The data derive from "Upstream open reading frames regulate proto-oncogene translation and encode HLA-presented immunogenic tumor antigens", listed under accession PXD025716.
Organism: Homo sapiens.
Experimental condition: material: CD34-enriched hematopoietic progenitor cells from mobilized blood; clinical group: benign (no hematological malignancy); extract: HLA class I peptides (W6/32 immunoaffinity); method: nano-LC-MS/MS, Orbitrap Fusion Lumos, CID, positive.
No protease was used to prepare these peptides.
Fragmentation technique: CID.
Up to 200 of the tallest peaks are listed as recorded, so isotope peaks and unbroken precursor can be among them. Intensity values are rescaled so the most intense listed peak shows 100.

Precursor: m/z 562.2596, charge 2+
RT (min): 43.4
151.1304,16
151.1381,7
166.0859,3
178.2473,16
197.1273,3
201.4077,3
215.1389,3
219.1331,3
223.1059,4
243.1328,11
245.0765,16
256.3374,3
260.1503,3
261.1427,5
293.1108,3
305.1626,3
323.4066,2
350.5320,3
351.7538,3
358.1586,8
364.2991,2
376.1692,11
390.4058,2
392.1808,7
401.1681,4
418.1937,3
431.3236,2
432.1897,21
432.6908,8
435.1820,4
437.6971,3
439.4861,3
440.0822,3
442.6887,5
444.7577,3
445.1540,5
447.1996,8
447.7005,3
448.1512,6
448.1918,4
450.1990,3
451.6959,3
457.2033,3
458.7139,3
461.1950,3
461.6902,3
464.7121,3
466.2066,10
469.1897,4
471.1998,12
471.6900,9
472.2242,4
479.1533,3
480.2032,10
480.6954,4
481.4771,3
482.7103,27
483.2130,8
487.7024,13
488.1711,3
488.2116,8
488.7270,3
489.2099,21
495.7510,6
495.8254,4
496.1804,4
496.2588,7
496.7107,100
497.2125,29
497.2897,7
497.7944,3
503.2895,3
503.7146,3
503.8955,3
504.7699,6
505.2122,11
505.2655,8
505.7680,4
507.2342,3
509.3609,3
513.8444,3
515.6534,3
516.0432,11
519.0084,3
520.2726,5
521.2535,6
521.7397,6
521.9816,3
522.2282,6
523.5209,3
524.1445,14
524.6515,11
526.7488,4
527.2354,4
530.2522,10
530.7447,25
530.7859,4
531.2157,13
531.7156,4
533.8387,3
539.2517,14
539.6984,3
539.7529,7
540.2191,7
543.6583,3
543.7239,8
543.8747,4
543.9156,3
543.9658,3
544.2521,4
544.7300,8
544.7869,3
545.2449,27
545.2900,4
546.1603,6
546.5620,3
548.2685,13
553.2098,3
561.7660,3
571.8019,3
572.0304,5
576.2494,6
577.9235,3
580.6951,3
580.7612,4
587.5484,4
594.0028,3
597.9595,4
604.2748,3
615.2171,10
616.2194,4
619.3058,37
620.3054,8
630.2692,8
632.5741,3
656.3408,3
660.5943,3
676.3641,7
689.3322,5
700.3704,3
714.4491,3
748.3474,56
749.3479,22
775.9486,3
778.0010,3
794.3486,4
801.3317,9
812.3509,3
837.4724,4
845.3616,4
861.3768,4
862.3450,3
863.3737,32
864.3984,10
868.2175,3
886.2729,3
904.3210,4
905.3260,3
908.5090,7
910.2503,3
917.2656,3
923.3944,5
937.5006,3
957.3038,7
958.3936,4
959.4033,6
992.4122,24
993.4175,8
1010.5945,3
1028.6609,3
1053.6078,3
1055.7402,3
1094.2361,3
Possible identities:
- M(+15.99)RMLAEDEL, 0.75
- MRM(+15.99)LAEDEL, 0.25
Precursor neutral mass: 1122.505 Da
What each peak is (best match): b8++ at 496.7107 | b6+ at 748.3474 | b5+ at 619.3058 | b7+ at 863.3737 | b8++ iso1 at 497.2125 | b8+ at 992.4122 | b6+ iso1 at 749.3479 | b7++ at 432.1897 | b8-H2O++ at 487.7024 | b4+ at 548.2685 | y2-H2O+ at 243.1328 | y4+ at 505.2122 | y3+ at 376.1692 | b4-H2O+ at 530.2522 | b7++ iso1 at 432.6908 | b8+ iso1 at 993.4175 | y3-H2O+ at 358.1586 | b5+ iso1 at 620.3054 | y5+ at 576.2494 | int AEDE at 445.1540 | y2+ at 261.1427 | a4+ at 520.2726 | y6+ at 689.3322 | b3+ at 435.1820 | b7-H2O+ at 845.3616